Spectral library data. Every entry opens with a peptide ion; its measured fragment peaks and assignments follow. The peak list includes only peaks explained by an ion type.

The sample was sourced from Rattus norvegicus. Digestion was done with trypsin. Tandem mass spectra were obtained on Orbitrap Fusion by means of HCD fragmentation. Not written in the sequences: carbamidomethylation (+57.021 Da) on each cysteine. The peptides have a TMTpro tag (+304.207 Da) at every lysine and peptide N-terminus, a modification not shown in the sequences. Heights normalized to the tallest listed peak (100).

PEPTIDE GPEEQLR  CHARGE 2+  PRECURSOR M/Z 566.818
157.108 , 5.9 y1-H2O; 158.092 , 26.1 y1-NH3; 175.119 , 100.0 y1; 271.176 , 15.6 y2-NH3; 288.203 , 15.8 y2
305.214 , 20.6 tag ion; 338.135 , 4.8 internal PEE-H2O; 356.145 , 31.2 internal PEE; 362.236 , 41.4 b1; 398.251 , 8.0 y3-H2O
399.235 , 8.5 y3-NH3; 416.261 , 48.3 y3; 484.204 , 17.3 internal PEEQ; 527.295 , 5.3 y4-H2O; 545.304 , 52.5 y4
560.336 , 11.3 a3; 588.331 , 43.2 b3; 597.287 , 6.8 internal PEEQL; 689.379 , 9.7 a4; 717.374 , 35.3 b4
754.373 , 5.3 y6-NH3; 771.400 , 10.9 y6; 817.438 , 4.8 a5; 845.432 , 22.8 b5
Reliability: 99%

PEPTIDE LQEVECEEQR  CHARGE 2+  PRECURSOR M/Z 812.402
157.108 , 6.3 y1-H2O; 158.092 , 22.7 y1-NH3; 175.119 , 51.9 y1; 240.098 , 9.5 internal QE-H2O; 258.109 , 13.9 internal QE
272.070 , 9.7 internal EC-H2O; 285.167 , 6.5 y2-H2O; 286.151 , 25.5 y2-NH3; 290.080 , 17.0 internal EC; 303.177 , 100.0 y2
305.214 , 31.9 tag ion; 357.177 , 10.5 internal QEV; 389.148 , 5.6 internal VEC; 390.303 , 43.9 a1; 401.112 , 7.5 internal ECE-H2O
414.210 , 8.8 y3-H2O; 418.298 , 77.4 b1; 419.122 , 14.6 internal ECE; 432.220 , 30.7 y3; 546.357 , 30.5 b2
561.263 , 9.6 y4; 647.405 , 8.5 a3; 675.399 , 58.8 b3; 704.267 , 12.6 y5-NH3; 721.293 , 62.3 y5
746.472 , 7.7 a4; 774.469 , 29.2 b4; 850.336 , 14.0 y6; 903.512 , 22.7 b5; 949.405 , 31.4 y7
1063.539 , 5.5 b6; 1078.448 , 12.6 y8; 1189.483 , 10.0 y9-NH3; 1192.580 , 7.4 b7; 1206.504 , 14.8 y9
Reliability: 99%

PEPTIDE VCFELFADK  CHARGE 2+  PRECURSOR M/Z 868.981
120.081 , 20.7 immonium F; 277.118 , 4.5 internal FE; 280.111 , 7.6 internal CF-CO; 305.214 , 67.5 tag ion; 308.106 , 8.6 internal CF
376.288 , 59.4 a1; 404.282 , 99.1 b1; 437.149 , 21.1 internal CFE; 451.320 , 100.0 y1; 536.318 , 11.2 a2
564.313 , 36.8 b2; 566.347 , 28.6 y2; 637.384 , 25.1 y3; 683.387 , 18.4 a3; 711.382 , 23.2 b3
784.452 , 21.8 y4; 812.430 , 12.5 a4; 840.424 , 67.3 b4; 897.536 , 20.3 y5; 925.513 , 8.4 a5
953.508 , 34.8 b5; 1008.567 , 5.2 y6-H2O; 1026.580 , 6.1 y6; 1072.582 , 6.1 a6; 1100.577 , 21.9 b6
1171.611 , 6.4 b7; 1286.637 , 8.3 b8; 1333.671 , 5.2 y8
Reliability: 99%

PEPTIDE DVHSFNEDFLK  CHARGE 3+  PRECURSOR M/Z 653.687
120.081 , 15.2 immonium F; 207.088 , 2.1 internal HS-H2O; 207.113 , 9.5 internal SF-CO; 209.140 , 2.1 internal VH-CO; 225.098 , 5.0 internal HS
226.082 , 2.7 internal NE-H2O; 235.108 , 6.6 internal SF; 237.134 , 14.9 internal VH; 244.093 , 7.9 internal NE; 262.119 , 4.0 internal FN
305.214 , 11.4 tag ion; 306.156 , 5.5 internal VHS-H2O; 324.166 , 7.1 internal VHS; 328.688 , 30.6 b3 2+; 341.109 , 3.1 internal NED-H2O
359.119 , 6.0 internal NED; 363.198 , 28.7 b4-H2O 2+; 372.204 , 24.2 b4 2+; 420.241 , 100.0 b1; 436.733 , 3.5 b5-H2O 2+
451.320 , 69.6 y1; 491.314 , 10.7 a2; 502.759 , 7.1 b6 2+; 506.188 , 2.2 internal FNED; 519.310 , 75.6 b2
564.404 , 27.7 y2; 567.281 , 2.0 b7 2+; 615.789 , 3.5 b8-H2O 2+; 616.282 , 3.7 b8-NH3 2+; 624.794 , 10.9 b8 2+
628.374 , 10.2 a3; 656.368 , 18.6 b3; 711.472 , 15.6 y3; 715.405 , 2.2 a4; 725.390 , 4.0 b4-H2O
743.400 , 5.0 b4; 826.500 , 6.1 y4; 937.531 , 2.3 y5-H2O; 955.541 , 2.0 y5; 1069.584 , 2.1 y6
Reliability: 99%